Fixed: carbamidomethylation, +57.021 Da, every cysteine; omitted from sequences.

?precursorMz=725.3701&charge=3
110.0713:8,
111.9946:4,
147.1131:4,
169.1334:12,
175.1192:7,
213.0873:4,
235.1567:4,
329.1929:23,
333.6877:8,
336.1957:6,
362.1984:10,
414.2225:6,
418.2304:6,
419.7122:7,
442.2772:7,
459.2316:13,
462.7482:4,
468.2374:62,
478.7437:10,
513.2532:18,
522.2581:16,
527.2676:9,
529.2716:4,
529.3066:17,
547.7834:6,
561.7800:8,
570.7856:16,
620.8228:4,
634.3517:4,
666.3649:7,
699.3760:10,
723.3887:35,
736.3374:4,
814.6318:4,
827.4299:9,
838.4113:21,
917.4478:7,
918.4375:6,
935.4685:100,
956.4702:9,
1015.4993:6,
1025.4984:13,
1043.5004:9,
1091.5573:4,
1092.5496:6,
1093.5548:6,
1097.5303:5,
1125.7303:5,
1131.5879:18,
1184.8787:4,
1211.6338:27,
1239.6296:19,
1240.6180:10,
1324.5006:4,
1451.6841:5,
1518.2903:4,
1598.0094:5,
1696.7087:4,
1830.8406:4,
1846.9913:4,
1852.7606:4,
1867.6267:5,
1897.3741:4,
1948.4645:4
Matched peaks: 175.1192 [y1 +R]; 329.1929 [y3 +PG]; 442.2772 [y4 +L]; 529.3066 [y5 +S]; 666.3649 [y6 +H]; 333.6877 [y6++]; 723.3887 [y7 +G]; 362.1984 [y7++]; 838.4113 [y8 +N[+0.9840]]; 419.7122 [y8++]; 935.4685 [y9 +P]; 468.2374 [y9++]; 1131.5879 [y11 +PV]; 529.2716 [b4]; 699.3760 [b6 +GI]; 827.4299 [b7 +Q]; 414.2225 [b7++]; 956.4702 [b8 +E]; 478.7437 [b8++]; 1043.5004 [b9 +S]; 522.2581 [b9++]; 570.7856 [b10++ +P]; 1239.6296 [b11 +V]; 917.4478 [y9-H2O]; 918.4375 [y9-NH3]; 459.2316 [y9-H2O++]; 1025.4984 [b9-H2O]; 513.2532 [b9-H2O++]; 561.7800 [b10-H2O++]; 1211.6338 [a11]; 213.0873 [int PN[+0.9840]]; 110.0713 [imm H]
Top candidate: KRDEGIQESPVPN[+0.9840]GHSLPGR
Certainty: high, 99%
Modified residues: deamidation on N13; Formula: C91H148N30O32; Theoretical neutral mass: 2173.0876 Da; Intensity explained: 77%; Bonds covered: 14 of 19; Protein match: Paired box protein Pax-5 (PAX5, Q02548); Residues: 198-217; Taxon: Homo sapiens; Neutral mass: 2173.088 Da; Order not shown by the fragments: K1-E4, G5-I6, P18-G19

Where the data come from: Origin (species): Homo sapiens. The sample: clinical group: histologically normal; time: adult; material: B cells; extract: basic reversed-phase peptide fractionation; method: basic reversed-phase fractionation, LTQ Orbitrap Elite; fraction: 20. The proteins underwent trypsin digestion. Fragmentation used: HCD.